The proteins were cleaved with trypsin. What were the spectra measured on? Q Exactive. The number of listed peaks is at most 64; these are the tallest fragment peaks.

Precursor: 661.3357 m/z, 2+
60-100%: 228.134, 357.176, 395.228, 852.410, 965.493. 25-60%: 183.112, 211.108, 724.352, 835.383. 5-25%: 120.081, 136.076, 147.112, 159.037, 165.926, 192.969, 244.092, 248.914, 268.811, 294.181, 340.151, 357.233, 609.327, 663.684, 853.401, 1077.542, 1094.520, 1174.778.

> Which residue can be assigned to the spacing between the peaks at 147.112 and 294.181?
The residue matching the gap of 147.069 is phenylalanine (F), residue mass 147.068.

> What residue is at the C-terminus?
K, lysine.

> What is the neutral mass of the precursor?
The calculation (m/z − 1.00728) × 2 returns 1320.657 Da.

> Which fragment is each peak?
{"120.081": "immonium F", "147.112": "y(1)", "211.108": "b(2)-NH3", "228.134": "b(2)", "244.092": "NE internal", "294.181": "y(2)", "340.151": "b(3)-NH3", "357.176": "b(3)", "395.228": "y(3)", "609.327": "y(5)", "724.352": "y(6)", "835.383": "y(7)-NH3", "852.410": "y(7)", "965.493": "y(8)"}

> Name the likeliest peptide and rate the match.
LNEIQDDVTFK (99%)

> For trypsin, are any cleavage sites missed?
Zero missed sites.